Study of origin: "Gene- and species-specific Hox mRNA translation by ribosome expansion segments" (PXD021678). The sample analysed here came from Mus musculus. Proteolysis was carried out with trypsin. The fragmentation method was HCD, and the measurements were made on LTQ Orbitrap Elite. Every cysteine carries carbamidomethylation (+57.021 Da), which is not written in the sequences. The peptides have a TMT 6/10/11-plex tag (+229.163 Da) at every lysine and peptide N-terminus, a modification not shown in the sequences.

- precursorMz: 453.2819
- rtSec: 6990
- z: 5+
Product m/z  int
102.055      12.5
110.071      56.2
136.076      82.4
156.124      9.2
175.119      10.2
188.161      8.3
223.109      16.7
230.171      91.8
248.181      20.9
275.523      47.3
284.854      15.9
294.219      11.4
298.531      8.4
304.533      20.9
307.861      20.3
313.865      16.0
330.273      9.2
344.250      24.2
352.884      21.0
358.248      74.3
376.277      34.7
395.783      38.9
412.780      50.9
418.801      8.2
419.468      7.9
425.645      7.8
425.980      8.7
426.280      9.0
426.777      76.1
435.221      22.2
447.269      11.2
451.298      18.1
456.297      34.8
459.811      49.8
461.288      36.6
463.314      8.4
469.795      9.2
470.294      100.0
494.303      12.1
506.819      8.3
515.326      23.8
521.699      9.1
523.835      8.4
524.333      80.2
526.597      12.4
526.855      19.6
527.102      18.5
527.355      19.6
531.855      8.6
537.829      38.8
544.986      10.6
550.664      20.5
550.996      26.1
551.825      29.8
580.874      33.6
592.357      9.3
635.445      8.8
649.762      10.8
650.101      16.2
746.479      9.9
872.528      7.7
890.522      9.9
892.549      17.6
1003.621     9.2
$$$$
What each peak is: y_1 +K (376.277), y_3++ +GK (395.783), y_4++ +Q (459.811), y_5++ +E (524.333), y_6++ +I (580.874), b_1++ +K (294.219), b_2++ +Q (358.248), b_3++ +H (426.777), b_3+++ (284.854), b_4++ +S (470.294), b_4+++ (313.865), b_5++ +Y (551.825), y_4-NH3++ (451.298), y_5-H2O++ (515.326), b_4-H2O++ (461.288), Imm-E (102.055), Imm-H (110.071), Imm-Y (136.076), tag ion (230.171)
Best match: KQHSYIEQGKK (99%)
Modifications: only the fixed ones
Precursor mass error: +2.8 ppm
Backbone bonds with an ion: 9 of 10
Source protein: Transcriptional repressor CTCF (Ctcf, Q61164)
Protein positions: 458-468
Protein's organism: Mus musculus
Precursor neutral mass: 2261.373 Da